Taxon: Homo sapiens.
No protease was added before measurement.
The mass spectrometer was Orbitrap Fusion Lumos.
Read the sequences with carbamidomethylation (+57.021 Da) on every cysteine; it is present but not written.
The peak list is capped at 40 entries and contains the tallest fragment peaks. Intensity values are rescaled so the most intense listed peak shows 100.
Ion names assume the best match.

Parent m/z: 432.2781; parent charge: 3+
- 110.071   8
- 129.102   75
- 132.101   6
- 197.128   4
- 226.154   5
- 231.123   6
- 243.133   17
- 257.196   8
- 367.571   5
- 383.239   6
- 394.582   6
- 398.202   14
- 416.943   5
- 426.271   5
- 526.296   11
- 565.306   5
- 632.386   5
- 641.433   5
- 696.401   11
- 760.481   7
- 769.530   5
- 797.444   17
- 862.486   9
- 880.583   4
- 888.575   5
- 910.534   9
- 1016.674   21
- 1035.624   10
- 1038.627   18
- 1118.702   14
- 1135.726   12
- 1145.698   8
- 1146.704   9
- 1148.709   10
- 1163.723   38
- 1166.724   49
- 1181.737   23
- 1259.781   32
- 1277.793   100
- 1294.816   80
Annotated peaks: 132.101 y1 | 398.202 y3 | 526.296 y4 | 696.401 y6 | 797.444 y7 | 910.534 y8 | 1038.627 y9 | 1166.724 y10 | 257.196 b2 | 129.102 b2^2 | 769.530 b7 | 1163.723 b10 | 243.133 y2-H2O | 1148.709 y10-H2O | 1016.674 b9-H2O | 1146.704 b10-NH3 | 1135.726 a10 | 426.271 p-H2O^3 | 1294.816 p | 110.071 H immonium
Best hit: KKKLTGIKHEL, 99%
Mods: none; Elemental formula: C59H107N17O15; Share of listed intensity explained: 61%; Bonds covered: 8 of 10; Source protein: Cofilin-1 (CFL1, P23528); Neutral mass: 1293.812 Da; Residues whose order the peaks leave open: G6-I7, H9-E10